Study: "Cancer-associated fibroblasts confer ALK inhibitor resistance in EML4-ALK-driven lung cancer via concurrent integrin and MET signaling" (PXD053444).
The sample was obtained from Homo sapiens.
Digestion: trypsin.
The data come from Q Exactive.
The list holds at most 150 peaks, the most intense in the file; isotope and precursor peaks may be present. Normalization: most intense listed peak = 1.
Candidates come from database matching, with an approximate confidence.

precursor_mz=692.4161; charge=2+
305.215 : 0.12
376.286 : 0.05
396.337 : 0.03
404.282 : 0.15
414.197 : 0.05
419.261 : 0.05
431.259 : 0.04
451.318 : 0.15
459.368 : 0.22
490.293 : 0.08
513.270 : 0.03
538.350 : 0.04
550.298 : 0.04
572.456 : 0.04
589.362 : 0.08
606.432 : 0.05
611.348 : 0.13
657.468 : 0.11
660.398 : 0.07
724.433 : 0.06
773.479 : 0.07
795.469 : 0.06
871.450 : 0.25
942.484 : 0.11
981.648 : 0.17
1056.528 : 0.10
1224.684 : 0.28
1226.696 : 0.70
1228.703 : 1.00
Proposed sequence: (+304.21)-GQVALC(+57.02)K(+304.21)
Match probability: 99%
Modified residues: a TMTpro tag on the N-terminus, carbamidomethylation on C6 and a TMTpro tag on K7
Elemental formula: C48[13C]14H108N12[15N]4O16S
Calculated monoisotopic mass: 1382.8201 Da
Error: -1.8 ppm
Share of listed intensity explained: 19%
Bonds covered: 5 of 6
Protein: Alpha-1,6-mannosylglycoprotein 6-beta-N-acetylglucosaminyltransferase A (MGAT5, Q09328)
Protein positions: 732-738
Taxon: Homo sapiens
Observed mass: 1382.818 Da
Residues the ladder does not order: G1-Q2
Fragment matches: y1 = 451.318 | y2 = 611.348 | y3 = 724.433 | y4 = 795.469 | b2 = 490.293 | b3 = 589.362 | b4 = 660.398 | b5 = 773.479 | intact tag = 305.215